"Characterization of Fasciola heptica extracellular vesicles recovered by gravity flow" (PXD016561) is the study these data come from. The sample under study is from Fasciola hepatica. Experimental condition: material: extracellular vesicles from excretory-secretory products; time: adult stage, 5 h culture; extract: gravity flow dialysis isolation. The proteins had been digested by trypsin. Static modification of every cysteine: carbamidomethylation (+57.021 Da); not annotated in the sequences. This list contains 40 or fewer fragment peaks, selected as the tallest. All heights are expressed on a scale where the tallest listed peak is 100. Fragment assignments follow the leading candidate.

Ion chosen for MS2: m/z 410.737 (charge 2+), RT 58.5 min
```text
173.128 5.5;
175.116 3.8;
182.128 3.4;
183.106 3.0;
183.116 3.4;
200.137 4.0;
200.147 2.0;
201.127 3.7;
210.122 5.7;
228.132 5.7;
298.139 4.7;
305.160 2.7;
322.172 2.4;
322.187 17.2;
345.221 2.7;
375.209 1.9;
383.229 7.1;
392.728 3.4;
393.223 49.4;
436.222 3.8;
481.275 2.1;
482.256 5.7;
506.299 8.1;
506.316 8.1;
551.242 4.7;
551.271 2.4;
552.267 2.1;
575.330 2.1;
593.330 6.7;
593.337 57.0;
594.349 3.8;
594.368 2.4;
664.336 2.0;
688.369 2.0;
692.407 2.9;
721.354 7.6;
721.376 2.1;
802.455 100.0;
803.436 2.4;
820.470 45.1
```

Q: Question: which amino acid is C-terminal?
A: Arginine [R].

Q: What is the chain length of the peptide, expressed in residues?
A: 7 residues in total.

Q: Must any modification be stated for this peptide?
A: No modification to report.

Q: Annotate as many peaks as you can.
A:
y1+ +R: 175.116
y2+ +F: 322.187
y3+ +A: 393.223
y4+ +L: 506.316
y5+ +S: 593.337
y6+ +V: 692.407
b2+ +QV: 228.132
y2-NH3+: 305.160
y3-H2O+: 375.209
y5-H2O+: 575.330
b2-H2O+: 210.122
b3-NH3+: 298.139
b5-H2O+: 481.275
b5-NH3+: 482.256
a2+: 200.137
prec+: 820.470

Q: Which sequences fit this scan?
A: QVSLAFR
Probability correct: 0.99

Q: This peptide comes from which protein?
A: Anoctamin (D915_000900, A0A4E0S3V9), residues 496 to 502.

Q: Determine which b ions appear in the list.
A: b2.

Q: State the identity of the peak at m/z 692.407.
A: The signal at m/z 692.407 corresponds to y6+, namely the last 6 residues (VSLAFR), charge 1+.